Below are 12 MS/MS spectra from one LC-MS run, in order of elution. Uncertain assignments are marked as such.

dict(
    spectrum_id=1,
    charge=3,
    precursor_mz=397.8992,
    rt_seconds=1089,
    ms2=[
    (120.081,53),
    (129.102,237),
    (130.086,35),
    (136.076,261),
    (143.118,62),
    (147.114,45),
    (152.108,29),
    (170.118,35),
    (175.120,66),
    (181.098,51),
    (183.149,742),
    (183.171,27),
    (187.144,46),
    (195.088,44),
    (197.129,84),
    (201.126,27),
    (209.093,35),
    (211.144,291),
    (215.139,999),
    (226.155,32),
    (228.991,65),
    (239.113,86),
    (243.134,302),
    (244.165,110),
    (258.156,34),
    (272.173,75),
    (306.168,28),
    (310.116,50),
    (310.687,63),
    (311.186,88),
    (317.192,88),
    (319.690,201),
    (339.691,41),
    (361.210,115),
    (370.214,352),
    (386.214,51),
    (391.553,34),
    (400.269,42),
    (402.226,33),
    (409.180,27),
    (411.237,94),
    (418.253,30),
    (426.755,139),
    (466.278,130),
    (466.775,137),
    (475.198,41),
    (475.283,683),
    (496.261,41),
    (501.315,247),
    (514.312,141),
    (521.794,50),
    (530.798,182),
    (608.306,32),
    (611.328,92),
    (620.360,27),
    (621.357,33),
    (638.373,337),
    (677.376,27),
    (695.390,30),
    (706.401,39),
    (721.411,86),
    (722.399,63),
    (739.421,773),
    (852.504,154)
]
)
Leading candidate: LEPITHTRPK
Confidence: almost certain
Fragment ions: 147.114: y1, 244.165: y2, 400.269: y3, 501.315: y4, 638.373: y5, 319.690: y5++, 739.421: y6, 370.214: y6++, 852.504: y7, 426.755: y7++, 475.283: y8++, 317.192: y8+++, 243.134: b2, 129.102: y1-H2O, 130.086: y1-NH3, 226.155: y2-H2O, 620.360: y5-H2O, 310.687: y5-H2O++, 721.411: y6-H2O, 722.399: y6-NH3, 361.210: y6-H2O++, 466.278: y8-H2O++, 530.798: y9-H2O++, 215.139: a2, 183.149: PI-CO internal, 211.144: PI internal, 239.113: TH internal, 258.156: TR internal, 496.261: THTR internal, 706.401: PITHTR internal, 466.775: y8-H2O++ isotope

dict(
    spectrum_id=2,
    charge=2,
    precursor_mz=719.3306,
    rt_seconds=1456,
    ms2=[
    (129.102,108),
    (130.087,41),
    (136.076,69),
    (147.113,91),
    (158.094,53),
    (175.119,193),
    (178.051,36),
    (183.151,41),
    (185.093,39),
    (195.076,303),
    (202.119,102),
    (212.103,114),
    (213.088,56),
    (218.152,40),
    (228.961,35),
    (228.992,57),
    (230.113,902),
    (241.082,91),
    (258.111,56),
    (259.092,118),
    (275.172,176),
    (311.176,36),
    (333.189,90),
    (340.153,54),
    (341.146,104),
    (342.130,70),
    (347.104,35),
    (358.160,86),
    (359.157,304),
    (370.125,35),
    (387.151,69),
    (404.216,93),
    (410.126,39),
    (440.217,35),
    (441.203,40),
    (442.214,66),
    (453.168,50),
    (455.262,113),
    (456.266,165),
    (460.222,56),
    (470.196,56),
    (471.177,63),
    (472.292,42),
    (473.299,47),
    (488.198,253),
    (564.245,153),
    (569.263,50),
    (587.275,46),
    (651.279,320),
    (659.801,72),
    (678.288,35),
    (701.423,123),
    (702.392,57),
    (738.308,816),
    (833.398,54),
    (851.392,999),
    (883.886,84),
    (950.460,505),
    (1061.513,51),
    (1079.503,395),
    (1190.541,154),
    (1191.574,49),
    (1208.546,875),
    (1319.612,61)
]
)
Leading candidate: none found

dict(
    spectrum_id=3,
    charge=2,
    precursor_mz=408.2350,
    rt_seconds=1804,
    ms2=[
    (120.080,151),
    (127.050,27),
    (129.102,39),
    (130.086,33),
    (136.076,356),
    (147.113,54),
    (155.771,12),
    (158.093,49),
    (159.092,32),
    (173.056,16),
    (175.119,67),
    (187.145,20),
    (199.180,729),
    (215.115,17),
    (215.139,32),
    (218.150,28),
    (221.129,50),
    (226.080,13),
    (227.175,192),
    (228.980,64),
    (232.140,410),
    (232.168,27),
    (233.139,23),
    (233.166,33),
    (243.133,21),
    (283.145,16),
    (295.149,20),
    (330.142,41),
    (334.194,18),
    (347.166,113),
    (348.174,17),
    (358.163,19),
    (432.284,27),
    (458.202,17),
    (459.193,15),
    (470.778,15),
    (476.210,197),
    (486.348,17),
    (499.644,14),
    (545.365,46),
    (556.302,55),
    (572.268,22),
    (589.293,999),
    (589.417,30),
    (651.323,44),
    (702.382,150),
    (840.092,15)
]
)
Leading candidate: no confident match

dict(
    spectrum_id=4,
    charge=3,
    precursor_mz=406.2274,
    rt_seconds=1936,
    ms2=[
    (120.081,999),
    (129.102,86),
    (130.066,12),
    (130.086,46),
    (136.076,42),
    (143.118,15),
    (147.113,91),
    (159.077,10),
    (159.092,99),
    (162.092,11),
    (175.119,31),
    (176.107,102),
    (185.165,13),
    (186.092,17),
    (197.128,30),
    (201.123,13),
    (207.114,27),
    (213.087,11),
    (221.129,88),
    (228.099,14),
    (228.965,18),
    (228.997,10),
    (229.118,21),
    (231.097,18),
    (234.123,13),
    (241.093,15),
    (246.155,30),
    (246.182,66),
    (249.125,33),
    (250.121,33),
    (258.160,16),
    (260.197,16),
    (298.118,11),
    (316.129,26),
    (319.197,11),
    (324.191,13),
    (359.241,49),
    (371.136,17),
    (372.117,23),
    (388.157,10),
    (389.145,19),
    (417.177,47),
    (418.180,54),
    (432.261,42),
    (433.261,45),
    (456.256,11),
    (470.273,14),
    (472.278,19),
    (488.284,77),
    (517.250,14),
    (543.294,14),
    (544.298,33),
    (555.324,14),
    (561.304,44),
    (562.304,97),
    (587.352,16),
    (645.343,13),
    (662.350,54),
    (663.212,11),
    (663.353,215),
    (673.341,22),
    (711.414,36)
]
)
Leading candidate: RTSPITDWLK
Confidence: more likely than not
Fragment ions: 147.113: y1, 260.197: y2, 561.304: y4, 662.350: y5, 555.324: b5, 129.102: y1-H2O, 130.086: y1-NH3, 543.294: y4-H2O, 159.092: Imm-W

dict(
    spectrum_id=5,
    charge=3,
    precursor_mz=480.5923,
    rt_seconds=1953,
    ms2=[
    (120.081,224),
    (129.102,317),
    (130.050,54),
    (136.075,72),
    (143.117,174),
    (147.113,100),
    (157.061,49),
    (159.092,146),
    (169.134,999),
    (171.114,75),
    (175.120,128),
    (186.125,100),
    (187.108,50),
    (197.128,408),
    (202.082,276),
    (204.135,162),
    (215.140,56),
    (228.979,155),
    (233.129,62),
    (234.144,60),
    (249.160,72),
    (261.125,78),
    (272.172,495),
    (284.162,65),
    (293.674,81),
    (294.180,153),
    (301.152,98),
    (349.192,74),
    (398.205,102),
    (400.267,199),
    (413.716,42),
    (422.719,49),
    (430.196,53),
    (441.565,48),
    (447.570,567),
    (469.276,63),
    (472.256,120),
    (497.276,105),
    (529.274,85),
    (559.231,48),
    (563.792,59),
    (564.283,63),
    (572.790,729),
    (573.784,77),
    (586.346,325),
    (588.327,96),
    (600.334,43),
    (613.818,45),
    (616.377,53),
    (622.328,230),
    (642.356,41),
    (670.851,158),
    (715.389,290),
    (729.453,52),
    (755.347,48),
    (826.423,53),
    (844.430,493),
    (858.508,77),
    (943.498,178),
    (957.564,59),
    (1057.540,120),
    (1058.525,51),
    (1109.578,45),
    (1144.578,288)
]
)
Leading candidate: VPVSNVEEWKPR
Confidence: almost certain
Fragment ions: 175.120: y1, 272.172: y2, 400.267: y3, 586.346: y4, 293.674: y4++, 715.389: y5, 844.430: y6, 422.719: y6++, 943.498: y7, 472.256: y7++, 1057.540: y8, 529.274: y8++, 1144.578: y9, 572.790: y9++, 622.328: y10++, 670.851: y11++, 447.570: y11+++, 197.128: b2, 497.276: b5, 349.192: y5-H2O++, 826.423: y6-H2O, 413.716: y6-H2O++, 563.792: y9-H2O++, 564.283: y9-NH3++, 613.818: y10-NH3++, 169.134: a2, 469.276: a5, 187.108: VS internal, 202.082: SN internal, 284.162: PVS internal, 301.152: VSN internal, 398.205: PVSN internal, 430.196: SNVE internal, 159.092: Imm-W

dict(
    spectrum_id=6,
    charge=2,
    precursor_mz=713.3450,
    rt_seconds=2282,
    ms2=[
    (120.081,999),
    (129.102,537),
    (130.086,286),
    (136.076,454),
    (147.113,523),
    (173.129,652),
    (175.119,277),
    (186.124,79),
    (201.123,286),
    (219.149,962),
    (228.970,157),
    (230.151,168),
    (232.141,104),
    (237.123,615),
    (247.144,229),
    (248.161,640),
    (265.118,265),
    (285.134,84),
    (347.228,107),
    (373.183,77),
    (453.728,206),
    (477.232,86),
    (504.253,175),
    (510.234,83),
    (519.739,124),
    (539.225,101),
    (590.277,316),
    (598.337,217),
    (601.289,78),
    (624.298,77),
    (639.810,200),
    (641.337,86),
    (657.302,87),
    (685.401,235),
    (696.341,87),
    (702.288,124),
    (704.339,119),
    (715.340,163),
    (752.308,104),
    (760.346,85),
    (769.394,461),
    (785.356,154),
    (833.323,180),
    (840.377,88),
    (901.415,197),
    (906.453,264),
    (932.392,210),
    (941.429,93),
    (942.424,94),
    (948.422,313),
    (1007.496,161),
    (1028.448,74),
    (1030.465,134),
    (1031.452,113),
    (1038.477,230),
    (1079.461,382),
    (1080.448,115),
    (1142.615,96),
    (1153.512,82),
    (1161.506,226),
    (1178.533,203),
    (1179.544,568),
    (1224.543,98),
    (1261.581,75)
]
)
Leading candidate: FVGDTHGAFM[Oxidation]VTK
Confidence: almost certain
Fragment ions: 147.113: y1, 248.161: y2, 347.228: y3, 641.337: y5, 769.394: y7, 906.453: y8, 453.728: y8++, 1007.496: y9, 504.253: y9++, 1179.544: y11, 590.277: y11++, 639.810: y12++, 247.144: b2, 657.302: b6, 785.356: b8, 1079.461: b10, 1178.533: b11, 129.102: y1-H2O, 130.086: y1-NH3, 230.151: y2-H2O, 477.232: y4-NH3, 624.298: y5-NH3, 1261.581: b12-H2O, 219.149: a2, 704.339: parent-H2O++, 173.129: VT-CO internal, 201.123: VT internal, 120.081: Imm-F

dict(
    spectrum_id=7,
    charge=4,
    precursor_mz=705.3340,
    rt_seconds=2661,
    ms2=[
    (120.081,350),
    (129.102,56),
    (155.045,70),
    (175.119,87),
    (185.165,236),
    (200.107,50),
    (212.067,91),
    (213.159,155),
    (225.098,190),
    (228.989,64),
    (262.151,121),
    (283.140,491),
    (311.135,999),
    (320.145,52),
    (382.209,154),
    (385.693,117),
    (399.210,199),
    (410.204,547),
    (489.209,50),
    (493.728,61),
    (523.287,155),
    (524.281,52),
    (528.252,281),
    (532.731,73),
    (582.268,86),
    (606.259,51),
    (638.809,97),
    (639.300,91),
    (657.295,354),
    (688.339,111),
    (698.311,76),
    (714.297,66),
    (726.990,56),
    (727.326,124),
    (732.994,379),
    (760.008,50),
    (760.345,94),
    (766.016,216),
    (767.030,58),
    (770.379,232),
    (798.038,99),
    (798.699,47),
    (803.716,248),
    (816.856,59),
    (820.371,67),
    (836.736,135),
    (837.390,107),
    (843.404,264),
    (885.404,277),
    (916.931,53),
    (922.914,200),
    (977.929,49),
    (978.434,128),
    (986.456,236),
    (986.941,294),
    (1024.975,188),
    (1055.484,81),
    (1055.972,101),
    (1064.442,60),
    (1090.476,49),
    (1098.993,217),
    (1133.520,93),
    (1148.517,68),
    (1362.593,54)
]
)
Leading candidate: GN[Ammonia-loss]GVVLVSHQGRPGDNDFTDLEEHSR
Confidence: more likely than not
Fragment ions: 175.119: y1, 262.151: y2, 399.210: y3, 200.107: y3++, 528.252: y4, 657.295: y5, 770.379: y6, 385.693: y6++, 885.404: y7, 986.456: y8, 493.728: y8++, 1133.520: y9, 1362.593: y11, 922.914: y16++, 986.941: y17++, 1098.993: y19++, 732.994: y19+++, 1148.517: y20++, 766.016: y20+++, 803.716: y21+++, 836.736: y22+++, 155.045: b2, 212.067: b3, 311.135: b4, 410.204: b5, 523.287: b6, 843.404: b17++, 916.931: b18++, 1024.975: b20++, 320.145: y5-H2O++, 977.929: y17-H2O++, 978.434: y17-NH3++, 1090.476: y19-NH3++, 283.140: a4, 382.209: a5, 185.165: VL-CO internal, 213.159: VL internal, 225.098: SH internal, 120.081: Imm-F

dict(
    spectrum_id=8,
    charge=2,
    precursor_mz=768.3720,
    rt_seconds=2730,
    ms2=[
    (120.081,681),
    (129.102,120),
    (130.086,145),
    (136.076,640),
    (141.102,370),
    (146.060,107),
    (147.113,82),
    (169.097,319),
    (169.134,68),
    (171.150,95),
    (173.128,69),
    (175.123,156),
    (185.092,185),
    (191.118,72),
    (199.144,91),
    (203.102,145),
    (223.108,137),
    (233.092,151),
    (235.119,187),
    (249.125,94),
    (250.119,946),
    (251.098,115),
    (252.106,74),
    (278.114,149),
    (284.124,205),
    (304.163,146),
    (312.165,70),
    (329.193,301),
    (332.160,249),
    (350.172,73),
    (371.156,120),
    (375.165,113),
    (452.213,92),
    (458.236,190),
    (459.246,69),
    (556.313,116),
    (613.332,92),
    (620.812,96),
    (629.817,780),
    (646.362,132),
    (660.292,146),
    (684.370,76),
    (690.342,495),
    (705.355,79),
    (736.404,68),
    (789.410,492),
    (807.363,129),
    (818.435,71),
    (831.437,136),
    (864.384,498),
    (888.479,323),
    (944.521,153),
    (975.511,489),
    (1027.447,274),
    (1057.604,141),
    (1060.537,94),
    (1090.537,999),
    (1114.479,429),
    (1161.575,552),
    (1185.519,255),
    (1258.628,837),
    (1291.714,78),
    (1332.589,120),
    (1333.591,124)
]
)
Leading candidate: NYPAN[Deamidated]SVVGSLEER
Confidence: almost certain
Fragment ions: 304.163: y2, 690.342: y6, 789.410: y7, 888.479: y8, 975.511: y9, 1090.537: y10, 1161.575: y11, 1258.628: y12, 629.817: y12++, 278.114: b2, 375.165: b3, 620.812: y12-H2O++, 250.119: a2, 141.102: PA-CO internal, 169.097: PA internal, 171.150: VV-CO internal, 199.144: VV internal, 284.124: PAN[Deamidated] internal, 332.160: YPA internal, 371.156: PAN[Deamidated]S internal, 136.076: Imm-Y

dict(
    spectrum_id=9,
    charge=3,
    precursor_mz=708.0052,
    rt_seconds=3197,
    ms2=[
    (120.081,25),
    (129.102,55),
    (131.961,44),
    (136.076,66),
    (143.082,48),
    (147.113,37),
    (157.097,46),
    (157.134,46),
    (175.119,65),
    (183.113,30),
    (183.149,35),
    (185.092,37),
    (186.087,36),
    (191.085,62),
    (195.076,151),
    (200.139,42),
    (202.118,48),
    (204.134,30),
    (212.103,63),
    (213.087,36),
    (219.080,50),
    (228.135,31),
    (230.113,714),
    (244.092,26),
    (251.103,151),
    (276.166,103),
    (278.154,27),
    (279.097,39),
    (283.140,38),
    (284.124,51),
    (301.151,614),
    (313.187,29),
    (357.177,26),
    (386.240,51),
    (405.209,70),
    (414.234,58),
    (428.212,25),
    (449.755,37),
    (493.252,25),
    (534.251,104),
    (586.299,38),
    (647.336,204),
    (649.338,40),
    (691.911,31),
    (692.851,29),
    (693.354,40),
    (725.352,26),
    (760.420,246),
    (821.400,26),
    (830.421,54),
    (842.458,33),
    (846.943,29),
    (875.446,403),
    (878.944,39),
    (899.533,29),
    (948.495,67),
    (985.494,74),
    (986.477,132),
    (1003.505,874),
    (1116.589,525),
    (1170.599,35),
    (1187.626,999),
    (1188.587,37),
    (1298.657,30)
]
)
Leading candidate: DYSPPITSTM[Oxidation]DYK[Methyl]FEIGK
Confidence: less likely
Runners-up: DYSPPITSTM[Oxidation]DYKFE[Methyl]IGK (less likely)
Fragment ions, assuming the first: 147.113: y1, 204.134: y2, 449.755: y7++, 725.352: y12++, 830.421: y14++, 878.944: y15++, 586.299: y15+++, 279.097: b2, 129.102: y1-H2O, 693.354: y12-CH4SO++, 846.943: y15-CH4SO++, 251.103: a2, 120.081: Imm-F, 136.076: Imm-Y

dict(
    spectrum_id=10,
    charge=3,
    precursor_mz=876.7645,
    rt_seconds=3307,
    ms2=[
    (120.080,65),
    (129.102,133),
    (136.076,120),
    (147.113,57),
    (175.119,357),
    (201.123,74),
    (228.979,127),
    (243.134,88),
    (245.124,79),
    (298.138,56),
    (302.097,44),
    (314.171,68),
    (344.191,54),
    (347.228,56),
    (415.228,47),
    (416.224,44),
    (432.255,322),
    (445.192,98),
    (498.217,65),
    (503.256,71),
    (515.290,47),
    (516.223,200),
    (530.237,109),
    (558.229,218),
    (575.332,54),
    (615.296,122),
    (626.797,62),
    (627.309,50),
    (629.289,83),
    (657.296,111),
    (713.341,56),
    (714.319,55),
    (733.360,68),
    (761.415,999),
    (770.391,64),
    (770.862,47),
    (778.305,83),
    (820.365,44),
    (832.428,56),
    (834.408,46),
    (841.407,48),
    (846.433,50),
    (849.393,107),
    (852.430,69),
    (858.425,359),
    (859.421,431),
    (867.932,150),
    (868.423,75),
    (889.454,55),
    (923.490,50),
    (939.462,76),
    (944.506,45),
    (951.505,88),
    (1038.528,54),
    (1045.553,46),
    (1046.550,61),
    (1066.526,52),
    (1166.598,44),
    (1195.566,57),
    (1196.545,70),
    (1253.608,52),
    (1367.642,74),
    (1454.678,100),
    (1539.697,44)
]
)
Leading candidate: ADVLIHVVDASGSTNEEGVMVSPGSR selected as M+2
Confidence: about even
Fragment ions: 175.119: y1, 416.224: y4, 503.256: y5, 733.360: y7, 832.428: y8, 889.454: y9, 245.124: y2-NH3, 944.506: b9-H2O

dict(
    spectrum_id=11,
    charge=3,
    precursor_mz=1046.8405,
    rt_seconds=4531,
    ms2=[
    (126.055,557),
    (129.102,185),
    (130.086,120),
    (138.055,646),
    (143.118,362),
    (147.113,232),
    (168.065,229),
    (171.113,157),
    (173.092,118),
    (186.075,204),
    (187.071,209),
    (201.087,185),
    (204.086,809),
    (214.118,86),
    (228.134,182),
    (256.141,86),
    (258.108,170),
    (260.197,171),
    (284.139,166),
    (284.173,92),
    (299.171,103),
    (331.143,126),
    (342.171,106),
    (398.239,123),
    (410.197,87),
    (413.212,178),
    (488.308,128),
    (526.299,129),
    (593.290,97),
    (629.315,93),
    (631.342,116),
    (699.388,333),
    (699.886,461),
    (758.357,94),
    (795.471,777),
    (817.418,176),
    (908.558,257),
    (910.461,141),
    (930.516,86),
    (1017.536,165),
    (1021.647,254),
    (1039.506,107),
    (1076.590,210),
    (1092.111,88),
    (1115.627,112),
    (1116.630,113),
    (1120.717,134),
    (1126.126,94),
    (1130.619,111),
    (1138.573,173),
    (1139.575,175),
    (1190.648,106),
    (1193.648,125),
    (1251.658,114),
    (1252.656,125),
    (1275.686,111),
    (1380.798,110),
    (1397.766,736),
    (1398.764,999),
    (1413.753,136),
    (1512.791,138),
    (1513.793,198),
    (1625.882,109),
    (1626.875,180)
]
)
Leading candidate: AEEEAM[Oxidation]SNAFFREPVPWITVWGQIADK selected as M+1
Confidence: highly likely
Fragment ions: 147.113: y1, 631.342: y6, 817.418: y7, 1017.536: y9, 1130.619: y10, 1413.753: y12, 201.087: b2, 129.102: y1-H2O, 130.086: y1-NH3, 173.092: a2

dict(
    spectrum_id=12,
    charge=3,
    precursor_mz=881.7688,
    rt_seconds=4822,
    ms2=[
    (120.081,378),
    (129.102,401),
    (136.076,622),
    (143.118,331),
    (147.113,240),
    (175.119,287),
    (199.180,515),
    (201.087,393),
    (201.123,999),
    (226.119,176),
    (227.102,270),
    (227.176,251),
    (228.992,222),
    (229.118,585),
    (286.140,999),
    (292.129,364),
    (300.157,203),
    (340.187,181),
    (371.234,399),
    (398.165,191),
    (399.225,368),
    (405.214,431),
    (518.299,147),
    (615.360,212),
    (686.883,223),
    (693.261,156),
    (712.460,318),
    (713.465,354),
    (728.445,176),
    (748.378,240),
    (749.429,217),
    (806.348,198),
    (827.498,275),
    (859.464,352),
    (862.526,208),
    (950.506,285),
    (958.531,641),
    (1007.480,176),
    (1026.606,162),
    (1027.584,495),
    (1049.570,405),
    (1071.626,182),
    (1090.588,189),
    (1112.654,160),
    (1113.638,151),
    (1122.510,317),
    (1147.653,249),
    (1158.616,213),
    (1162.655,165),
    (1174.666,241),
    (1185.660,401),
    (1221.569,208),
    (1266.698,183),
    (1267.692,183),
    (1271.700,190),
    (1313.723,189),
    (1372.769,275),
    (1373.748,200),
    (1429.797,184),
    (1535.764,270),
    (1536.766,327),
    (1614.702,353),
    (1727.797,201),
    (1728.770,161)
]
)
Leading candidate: unidentified

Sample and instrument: The sample: organism: Metallosphaera javensis; material: whole cells; treatment: none (host monoculture). For digestion, trypsin was used. MS/MS on Orbitrap Exploris 480, fragmentation by HCD.